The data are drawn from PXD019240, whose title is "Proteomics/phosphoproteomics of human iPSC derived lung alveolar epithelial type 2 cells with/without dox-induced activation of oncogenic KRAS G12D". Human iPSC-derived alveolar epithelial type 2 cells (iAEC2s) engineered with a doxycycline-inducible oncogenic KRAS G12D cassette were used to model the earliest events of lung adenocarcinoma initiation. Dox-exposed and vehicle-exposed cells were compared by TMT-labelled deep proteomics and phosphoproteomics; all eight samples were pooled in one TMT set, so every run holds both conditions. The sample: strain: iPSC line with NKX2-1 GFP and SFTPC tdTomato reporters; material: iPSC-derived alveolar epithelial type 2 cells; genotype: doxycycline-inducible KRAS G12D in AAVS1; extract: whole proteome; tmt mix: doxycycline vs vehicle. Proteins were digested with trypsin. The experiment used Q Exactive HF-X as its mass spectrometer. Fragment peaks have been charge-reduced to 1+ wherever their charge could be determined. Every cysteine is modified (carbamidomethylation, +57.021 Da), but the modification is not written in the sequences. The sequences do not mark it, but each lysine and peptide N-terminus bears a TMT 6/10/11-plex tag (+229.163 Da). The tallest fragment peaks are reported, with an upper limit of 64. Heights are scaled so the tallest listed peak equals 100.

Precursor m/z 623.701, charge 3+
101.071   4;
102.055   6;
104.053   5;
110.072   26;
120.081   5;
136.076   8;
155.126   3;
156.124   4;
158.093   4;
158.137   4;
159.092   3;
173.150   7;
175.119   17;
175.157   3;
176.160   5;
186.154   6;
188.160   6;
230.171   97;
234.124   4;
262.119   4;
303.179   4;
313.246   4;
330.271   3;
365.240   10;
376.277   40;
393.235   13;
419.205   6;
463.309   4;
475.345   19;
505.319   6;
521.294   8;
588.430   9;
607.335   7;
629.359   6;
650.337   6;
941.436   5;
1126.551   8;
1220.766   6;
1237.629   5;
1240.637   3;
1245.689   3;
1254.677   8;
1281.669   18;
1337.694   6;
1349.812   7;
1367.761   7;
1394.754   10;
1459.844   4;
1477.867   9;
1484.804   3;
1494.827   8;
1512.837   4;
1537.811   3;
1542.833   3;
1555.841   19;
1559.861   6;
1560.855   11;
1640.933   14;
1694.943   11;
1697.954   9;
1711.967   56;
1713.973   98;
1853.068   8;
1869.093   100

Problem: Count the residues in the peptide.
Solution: Number of residues: 9.

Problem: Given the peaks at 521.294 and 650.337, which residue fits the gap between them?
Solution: The match is glutamate (E): gap 129.043, residue mass 129.043.

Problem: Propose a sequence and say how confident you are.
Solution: YQECNKIVK
Confidence: 99%

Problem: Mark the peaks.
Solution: {"imm(Q)": 101.071, "imm(E)": 102.055, "imm(Y)": 136.076, "tag ion": 230.171, "a1": 365.240, "y1": 376.277, "b1": 393.235, "y2": 475.345, "b2": 521.294, "y3": 588.430, "b3": 650.337, "b6": 1281.669, "b7": 1394.754, "y8-NH3": 1459.844, "p": 1869.093}

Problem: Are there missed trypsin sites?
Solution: Yes: after K6 (1 in all).

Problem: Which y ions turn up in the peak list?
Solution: y1, y2 and y3.

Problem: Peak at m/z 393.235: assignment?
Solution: The ion at m/z 393.235 is b1, corresponding to the first residue (Y), charge 1+.